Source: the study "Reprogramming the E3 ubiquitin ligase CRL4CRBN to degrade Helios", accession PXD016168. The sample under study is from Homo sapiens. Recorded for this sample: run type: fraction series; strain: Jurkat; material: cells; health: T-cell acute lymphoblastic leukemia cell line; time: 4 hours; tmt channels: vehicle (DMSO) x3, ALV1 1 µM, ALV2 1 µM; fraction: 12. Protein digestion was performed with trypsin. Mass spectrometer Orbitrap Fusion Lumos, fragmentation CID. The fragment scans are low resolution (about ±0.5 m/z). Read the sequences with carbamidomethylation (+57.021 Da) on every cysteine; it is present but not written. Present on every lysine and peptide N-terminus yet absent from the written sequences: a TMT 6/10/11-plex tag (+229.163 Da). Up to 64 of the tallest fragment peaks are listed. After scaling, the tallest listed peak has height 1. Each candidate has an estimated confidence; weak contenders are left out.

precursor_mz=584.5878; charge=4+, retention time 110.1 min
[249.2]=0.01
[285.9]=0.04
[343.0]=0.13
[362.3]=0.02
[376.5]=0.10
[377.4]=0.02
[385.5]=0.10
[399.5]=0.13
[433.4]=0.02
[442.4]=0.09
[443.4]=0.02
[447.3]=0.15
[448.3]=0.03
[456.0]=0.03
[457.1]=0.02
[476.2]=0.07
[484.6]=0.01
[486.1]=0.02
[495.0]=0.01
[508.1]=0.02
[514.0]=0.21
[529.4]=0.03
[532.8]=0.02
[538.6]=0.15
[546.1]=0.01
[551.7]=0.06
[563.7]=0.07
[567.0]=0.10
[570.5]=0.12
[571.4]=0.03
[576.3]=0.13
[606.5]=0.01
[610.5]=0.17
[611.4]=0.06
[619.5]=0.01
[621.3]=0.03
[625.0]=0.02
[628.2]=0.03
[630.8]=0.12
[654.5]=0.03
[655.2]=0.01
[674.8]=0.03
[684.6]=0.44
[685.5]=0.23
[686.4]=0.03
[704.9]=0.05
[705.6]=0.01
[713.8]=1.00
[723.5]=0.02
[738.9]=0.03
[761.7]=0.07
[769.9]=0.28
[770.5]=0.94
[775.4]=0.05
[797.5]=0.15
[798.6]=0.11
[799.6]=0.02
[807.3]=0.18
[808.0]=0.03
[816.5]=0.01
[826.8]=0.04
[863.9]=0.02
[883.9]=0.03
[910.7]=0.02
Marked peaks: 376.5 (y1), 447.3 (y2), 610.5 (y3), 713.8 (y10++), 769.9 (y11++), 514.0 (y11+++), 442.4 (b2), 570.5 (b3), 684.6 (b4), 343.0 (b4++), 797.5 (b5), 399.5 (b5++), 807.3 (b12++), 538.6 (b12+++), 576.3 (b13+++), 630.8 (b14+++), 377.4 (y1 iso1), 443.4 (b2 iso1), 448.3 (y2 iso1), 571.4 (b3 iso1), 611.4 (y3 iso1), 685.5 (b4 iso1)
Possible identities:
  IVQNILGNEHQHLYAK | confident
PTMs: only the fixed ones; Elemental formula: C100[13C]8H173N27[15N]2O28; Mass error: +0.3 ppm; Protein match: Serine/threonine-protein kinase Nek1 (NEK1, Q96PY6); Position in protein: 1226-1241; Taxon: Homo sapiens; Order not fixed by the main ion series: I1-V2, G7-H12